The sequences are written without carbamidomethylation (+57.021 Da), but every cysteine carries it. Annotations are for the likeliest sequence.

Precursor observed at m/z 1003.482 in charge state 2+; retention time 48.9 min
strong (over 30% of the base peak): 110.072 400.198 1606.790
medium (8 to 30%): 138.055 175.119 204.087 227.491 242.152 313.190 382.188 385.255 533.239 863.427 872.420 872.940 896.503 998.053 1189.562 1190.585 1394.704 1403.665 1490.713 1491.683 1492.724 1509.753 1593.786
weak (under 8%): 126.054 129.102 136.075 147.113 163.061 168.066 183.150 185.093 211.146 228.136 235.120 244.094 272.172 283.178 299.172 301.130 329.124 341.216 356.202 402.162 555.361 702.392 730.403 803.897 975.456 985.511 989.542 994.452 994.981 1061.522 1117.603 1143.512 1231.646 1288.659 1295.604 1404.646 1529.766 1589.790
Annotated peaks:
mz,ion
110.072,H immonium
136.075,Y immonium
175.119,y1
183.150,int LP-CO
211.146,int LP
235.120,int HP
244.094,int NE
272.172,y2
301.130,int YH
382.188,b3-H2O
385.255,y3
400.198,b3
803.897,y13++
863.427,y14-H2O++
872.420,y14++
994.981,prec-NH3++
1117.603,y9
1231.646,y10
1394.704,y11
1606.790,y13
Ranked matches:
  VYHPDYNNELTQFLPR (good, 90%)
Explained intensity: 49%
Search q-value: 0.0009
From protein: PDZ domain-containing protein 11 (PDZD11, Q32LE7)
Protein positions: 31-46
Species: Bos taurus
Measured neutral mass: 2004.949 Da

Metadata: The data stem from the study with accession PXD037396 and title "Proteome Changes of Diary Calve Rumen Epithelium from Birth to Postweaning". The sample was prepared from Bos taurus. Sample conditions: strain: Holstein; material: rumen epithelium. Proteolysis: trypsin. Instrument: Q Exactive HF, HCD.